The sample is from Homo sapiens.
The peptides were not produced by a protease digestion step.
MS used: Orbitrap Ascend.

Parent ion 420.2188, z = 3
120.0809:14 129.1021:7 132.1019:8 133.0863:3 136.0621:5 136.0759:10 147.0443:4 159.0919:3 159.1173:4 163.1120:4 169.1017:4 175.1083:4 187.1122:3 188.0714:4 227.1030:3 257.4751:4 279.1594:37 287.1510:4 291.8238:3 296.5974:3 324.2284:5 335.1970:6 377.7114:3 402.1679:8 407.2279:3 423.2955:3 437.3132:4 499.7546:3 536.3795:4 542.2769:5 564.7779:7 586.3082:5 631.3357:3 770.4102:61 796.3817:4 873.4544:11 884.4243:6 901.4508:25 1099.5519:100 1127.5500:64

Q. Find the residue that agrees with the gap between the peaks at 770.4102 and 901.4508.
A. The gap comes to 131.0406. The residue that fits is methionine (M), residue mass 131.0405.

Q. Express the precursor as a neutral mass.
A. The neutral mass is 1257.635 Da, from (m/z − 1.00728) × 3.

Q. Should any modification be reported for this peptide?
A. The answer is no.

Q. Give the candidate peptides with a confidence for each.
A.
1. FRYFRMPEL, 99%

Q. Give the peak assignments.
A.
132.10,y1
770.41,b5
901.45,b6
499.75,b7++
1127.55,b8
287.15,b2-NH3
884.42,b6-NH3
873.45,a6
1099.55,a8
227.10,int PE
120.08,immonium F
136.08,immonium Y

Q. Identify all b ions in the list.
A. b5, b6, b7 and b8.

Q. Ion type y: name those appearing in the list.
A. y1.

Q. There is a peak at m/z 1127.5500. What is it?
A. m/z 1127.5500 is labelled b8, which refers to the first 8 residues (FRYFRMPE), charge 1+.